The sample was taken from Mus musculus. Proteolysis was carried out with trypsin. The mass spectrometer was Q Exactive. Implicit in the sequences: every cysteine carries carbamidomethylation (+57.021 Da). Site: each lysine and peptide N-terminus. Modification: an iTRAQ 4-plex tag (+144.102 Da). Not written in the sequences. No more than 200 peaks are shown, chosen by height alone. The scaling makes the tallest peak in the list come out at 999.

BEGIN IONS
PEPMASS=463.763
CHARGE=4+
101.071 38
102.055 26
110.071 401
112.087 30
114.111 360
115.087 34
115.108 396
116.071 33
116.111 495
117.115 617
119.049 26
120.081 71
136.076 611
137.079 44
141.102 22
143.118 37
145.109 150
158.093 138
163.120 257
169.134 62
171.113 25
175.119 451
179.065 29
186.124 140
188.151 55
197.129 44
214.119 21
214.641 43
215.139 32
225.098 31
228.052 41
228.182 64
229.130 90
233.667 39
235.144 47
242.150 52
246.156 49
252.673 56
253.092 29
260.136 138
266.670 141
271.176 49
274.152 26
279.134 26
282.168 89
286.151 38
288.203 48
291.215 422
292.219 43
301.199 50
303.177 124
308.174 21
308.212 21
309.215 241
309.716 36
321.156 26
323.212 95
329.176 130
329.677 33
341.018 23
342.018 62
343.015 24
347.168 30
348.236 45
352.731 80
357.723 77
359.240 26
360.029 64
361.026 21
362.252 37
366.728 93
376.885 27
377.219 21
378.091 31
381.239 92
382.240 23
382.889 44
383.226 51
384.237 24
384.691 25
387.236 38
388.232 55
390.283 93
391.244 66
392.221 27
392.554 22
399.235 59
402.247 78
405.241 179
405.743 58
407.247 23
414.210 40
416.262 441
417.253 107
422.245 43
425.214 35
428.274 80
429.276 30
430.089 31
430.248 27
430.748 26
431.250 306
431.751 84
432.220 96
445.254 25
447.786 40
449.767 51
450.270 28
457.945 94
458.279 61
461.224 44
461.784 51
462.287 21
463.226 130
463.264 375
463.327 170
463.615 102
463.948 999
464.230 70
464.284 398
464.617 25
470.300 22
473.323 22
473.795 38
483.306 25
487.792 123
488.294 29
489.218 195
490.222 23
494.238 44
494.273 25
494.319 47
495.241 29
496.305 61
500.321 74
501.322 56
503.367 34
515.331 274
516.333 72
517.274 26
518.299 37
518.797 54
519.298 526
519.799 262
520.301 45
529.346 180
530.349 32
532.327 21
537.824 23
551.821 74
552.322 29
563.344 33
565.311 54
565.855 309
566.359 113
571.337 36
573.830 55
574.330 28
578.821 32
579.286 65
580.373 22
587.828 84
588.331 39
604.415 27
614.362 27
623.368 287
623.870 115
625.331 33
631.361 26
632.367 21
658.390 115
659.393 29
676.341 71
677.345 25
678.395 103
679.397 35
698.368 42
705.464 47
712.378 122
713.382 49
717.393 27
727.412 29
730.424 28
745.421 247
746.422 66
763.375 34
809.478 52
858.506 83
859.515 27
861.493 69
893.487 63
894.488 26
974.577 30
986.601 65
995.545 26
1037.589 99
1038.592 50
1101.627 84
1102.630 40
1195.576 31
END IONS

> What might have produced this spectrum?
YKTQIDHYVGIAR
Estimated probability: 99%

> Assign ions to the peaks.
101.071	imm. Q
110.071	imm. H
112.087	imm. R-NH3
114.111	reporter
115.108	reporter
116.111	reporter
117.115	reporter
136.076	imm. Y
137.079	imm. Y 13C
145.109	intact tag
158.093	y1-NH3+
175.119	y1+
229.130	y2-NH3+
242.150	int(GIA)
246.156	y2+
308.174	b1+
359.240	y3+
392.221	b7+++
392.554	b7+++ 13C
399.235	y4-NH3+
405.241	b4++
405.743	b4++ 13C
416.262	y4+
461.784	b5++
462.287	b5++ 13C
494.238	int(QIDH)
495.241	int(QIDH) 13C
515.331	y5+
516.333	y5+ 13C
519.298	b6++
519.799	b6++ 13C
520.301	b6++ 13C2
563.344	b2-NH3+
578.821	b7-H2O++
580.373	b2+
587.828	b7++
588.331	b7++ 13C
678.395	y6+
679.397	y6+ 13C
809.478	b4+
1037.589	b6+
1038.592	b6+ 13C